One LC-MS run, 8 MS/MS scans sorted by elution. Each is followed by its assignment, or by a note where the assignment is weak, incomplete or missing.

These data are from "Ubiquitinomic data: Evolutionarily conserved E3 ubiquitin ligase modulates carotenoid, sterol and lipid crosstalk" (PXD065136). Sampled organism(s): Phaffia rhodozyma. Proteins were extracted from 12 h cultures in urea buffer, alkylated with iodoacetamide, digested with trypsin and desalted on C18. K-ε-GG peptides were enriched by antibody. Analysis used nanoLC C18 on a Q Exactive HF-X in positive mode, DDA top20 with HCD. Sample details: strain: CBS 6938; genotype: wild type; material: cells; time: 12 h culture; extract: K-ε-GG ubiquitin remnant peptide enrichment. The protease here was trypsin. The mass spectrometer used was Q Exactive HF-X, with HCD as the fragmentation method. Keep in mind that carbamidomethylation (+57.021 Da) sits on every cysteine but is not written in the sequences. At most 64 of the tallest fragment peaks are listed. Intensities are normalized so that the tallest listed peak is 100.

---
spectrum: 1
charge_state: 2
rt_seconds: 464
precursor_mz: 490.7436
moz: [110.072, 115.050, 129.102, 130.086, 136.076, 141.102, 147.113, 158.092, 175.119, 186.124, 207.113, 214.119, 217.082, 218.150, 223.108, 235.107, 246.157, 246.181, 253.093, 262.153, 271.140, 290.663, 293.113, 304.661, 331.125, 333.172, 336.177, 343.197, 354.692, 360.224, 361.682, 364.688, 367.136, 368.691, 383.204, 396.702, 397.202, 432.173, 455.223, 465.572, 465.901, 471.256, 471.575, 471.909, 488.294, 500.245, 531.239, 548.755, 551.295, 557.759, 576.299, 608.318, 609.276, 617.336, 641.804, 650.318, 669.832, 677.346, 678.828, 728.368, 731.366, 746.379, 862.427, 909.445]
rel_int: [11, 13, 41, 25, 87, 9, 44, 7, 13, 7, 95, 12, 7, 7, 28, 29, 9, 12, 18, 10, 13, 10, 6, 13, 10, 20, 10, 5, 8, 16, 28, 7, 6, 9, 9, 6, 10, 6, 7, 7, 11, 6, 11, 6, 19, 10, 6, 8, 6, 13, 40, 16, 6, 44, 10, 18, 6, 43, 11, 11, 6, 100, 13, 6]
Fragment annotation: 147.113 y1 +K, 218.150 y2 +A, 746.379 y6, 235.107 b2 +SF, 129.102 y1-H2O, 130.086 y1-NH3, 336.177 y5-H2O++, 728.368 y6-H2O, 364.688 y6-H2O++, 207.113 a2
Best candidate: SFGNK[GG]DAK 70%

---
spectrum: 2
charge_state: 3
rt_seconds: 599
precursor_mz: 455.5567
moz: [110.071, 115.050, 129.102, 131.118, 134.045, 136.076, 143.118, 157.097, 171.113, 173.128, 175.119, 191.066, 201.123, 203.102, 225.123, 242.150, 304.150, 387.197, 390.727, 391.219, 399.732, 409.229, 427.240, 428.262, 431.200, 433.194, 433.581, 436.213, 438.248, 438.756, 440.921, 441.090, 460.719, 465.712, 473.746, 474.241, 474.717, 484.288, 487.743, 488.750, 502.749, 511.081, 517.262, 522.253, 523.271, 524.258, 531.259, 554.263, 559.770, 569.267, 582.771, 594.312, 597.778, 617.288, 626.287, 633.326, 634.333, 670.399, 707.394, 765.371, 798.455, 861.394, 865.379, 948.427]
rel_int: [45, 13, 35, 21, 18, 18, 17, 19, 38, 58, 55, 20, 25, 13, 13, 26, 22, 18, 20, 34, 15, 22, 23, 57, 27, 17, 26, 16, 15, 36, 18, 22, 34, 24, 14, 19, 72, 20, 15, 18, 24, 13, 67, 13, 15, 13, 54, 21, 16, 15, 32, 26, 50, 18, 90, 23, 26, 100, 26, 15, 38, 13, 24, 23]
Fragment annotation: no ion series assigned
Best candidate: unknown

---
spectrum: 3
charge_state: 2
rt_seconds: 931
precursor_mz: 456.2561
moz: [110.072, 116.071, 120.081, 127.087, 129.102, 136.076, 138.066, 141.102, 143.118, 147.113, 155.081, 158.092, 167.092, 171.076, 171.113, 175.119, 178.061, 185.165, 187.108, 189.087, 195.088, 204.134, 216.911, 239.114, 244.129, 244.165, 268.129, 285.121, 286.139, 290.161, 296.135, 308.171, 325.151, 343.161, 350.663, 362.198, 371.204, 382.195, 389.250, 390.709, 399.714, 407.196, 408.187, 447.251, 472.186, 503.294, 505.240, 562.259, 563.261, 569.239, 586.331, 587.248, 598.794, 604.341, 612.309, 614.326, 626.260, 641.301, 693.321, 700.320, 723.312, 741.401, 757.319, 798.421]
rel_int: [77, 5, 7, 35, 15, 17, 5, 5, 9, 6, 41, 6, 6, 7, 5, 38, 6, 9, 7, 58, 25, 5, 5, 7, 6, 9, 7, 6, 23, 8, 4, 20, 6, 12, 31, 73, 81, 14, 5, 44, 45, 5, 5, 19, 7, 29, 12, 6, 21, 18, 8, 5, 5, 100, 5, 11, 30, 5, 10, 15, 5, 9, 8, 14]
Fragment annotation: no ion series assigned
Best candidate: unknown

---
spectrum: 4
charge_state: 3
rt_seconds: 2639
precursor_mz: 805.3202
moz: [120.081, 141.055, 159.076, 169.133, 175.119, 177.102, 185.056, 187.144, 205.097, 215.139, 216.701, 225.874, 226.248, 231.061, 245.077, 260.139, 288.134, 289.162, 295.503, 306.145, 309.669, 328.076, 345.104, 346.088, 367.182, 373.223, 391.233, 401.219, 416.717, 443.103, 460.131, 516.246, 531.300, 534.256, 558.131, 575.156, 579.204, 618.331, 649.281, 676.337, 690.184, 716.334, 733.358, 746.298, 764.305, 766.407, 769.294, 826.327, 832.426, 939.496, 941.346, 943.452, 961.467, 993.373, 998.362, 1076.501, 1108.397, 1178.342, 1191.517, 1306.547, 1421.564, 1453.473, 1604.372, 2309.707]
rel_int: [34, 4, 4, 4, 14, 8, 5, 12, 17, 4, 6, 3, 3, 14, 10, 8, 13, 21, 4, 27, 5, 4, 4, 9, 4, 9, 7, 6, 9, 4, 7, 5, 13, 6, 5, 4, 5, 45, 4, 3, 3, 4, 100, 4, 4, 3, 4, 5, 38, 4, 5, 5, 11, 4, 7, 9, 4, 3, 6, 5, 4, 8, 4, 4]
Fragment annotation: no ion series assigned
Best candidate: unassigned

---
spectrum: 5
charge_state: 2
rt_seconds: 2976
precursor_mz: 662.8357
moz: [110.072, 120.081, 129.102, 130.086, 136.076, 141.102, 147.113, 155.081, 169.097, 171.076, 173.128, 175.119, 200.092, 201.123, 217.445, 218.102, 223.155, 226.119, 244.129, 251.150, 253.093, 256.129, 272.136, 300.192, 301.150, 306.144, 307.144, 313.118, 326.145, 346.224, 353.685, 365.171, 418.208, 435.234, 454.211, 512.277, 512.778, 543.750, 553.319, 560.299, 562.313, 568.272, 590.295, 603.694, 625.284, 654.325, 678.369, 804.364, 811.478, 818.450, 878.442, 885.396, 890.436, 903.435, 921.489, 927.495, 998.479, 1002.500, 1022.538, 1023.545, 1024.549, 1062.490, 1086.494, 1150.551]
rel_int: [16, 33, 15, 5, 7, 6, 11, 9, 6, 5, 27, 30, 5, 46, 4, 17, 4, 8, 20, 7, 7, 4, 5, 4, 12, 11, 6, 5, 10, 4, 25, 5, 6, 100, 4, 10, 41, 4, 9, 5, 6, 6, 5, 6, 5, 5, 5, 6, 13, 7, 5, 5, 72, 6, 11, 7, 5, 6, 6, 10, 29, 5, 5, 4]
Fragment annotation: 175.119 y1 +R, 435.234 y3 +PY, 353.685 y5++ +RD, 306.144 b3 +TGF, 890.436 b8, 1150.551 b10 +PY, 418.208 y3-NH3, 804.364 y6-NH3, 903.435 y7-NH3, 1002.500 y8-NH3, 654.325 parent-NH3++, 120.081 imm(F), 136.076 imm(Y)
Best candidate: TGFVVDRDPYR 70%
Likely interfering peptide: TSHLASCIFCK (2+), giving 147.113 y1, 307.144 y2, 326.145 b3, 454.211 y3, 885.396 y7, 998.479 y8

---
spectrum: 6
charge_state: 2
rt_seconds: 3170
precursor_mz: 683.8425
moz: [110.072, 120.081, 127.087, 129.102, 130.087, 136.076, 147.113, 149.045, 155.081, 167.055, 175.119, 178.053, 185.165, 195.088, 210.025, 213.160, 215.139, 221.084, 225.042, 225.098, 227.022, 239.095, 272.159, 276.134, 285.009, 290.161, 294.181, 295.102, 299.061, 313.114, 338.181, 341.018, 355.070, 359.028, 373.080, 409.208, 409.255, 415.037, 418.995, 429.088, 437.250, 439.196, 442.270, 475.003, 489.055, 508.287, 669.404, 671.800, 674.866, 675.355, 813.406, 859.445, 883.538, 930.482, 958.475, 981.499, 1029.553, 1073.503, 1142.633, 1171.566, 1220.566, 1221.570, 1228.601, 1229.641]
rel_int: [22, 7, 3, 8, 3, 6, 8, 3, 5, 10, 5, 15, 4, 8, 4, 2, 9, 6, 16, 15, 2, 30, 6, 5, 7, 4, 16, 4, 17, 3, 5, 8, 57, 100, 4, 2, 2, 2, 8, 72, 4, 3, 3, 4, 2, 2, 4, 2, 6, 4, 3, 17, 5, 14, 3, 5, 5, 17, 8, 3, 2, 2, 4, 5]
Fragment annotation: 147.113 y1 +K, 294.181 y2 +F, 409.208 y3 +D, 669.404 b6, 958.475 b8 +CE, 1073.503 b9 +D, 1220.566 b10 +F, 129.102 y1-H2O, 130.087 y1-NH3, 120.081 imm(F), 1221.570 b10 13C
Best candidate: RGQTLLCEDFK 70%
Likely interfering peptide: HSLVAPSLMAGQR (2+), giving 175.119 y1, 225.098 b2, 338.181 b3, 437.250 b4, 508.287 b5, 675.355 y6, 859.445 y8, 930.482 y9, 1029.553 y10, 1142.633 y11

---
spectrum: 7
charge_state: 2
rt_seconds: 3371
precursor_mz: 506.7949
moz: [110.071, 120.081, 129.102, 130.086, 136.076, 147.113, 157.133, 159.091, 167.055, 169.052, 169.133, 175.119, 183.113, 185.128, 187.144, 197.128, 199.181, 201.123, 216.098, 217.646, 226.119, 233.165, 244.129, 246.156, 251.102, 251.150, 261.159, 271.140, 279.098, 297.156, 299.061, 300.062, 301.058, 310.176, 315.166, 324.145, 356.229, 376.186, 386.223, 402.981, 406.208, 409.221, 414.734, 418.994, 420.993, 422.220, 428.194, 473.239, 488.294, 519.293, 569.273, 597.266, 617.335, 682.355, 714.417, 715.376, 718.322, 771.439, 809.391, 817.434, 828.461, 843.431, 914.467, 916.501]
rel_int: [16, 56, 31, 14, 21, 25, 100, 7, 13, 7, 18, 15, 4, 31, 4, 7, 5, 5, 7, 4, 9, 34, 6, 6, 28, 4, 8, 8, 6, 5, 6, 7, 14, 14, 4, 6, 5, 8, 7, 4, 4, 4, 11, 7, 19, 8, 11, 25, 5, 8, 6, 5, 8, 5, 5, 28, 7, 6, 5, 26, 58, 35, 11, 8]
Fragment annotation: no ion series assigned
Best candidate: no reliable match

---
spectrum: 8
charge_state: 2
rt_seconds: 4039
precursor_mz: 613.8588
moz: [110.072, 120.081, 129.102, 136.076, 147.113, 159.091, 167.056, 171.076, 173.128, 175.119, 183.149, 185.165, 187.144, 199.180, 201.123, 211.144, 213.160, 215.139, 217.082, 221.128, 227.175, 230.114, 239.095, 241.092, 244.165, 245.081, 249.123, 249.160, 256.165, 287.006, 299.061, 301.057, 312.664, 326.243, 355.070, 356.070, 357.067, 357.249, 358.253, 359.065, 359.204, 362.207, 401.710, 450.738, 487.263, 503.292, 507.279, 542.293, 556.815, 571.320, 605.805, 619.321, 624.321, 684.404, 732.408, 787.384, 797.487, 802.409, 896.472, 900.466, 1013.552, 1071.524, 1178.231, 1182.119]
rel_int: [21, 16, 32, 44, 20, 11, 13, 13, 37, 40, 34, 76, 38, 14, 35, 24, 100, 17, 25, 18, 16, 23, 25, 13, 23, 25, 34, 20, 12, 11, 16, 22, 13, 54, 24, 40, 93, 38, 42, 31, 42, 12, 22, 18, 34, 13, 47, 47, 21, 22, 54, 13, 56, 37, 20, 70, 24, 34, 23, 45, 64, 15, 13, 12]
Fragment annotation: 147.113 y1 +K, 244.165 y2 +P, 571.320 y5 +AQQ, 684.404 y6 +L, 797.487 y7 +I, 201.123 b2 +SL, 129.102 y1-H2O, 173.128 a2
Best candidate: SLTQILAQQPK 90%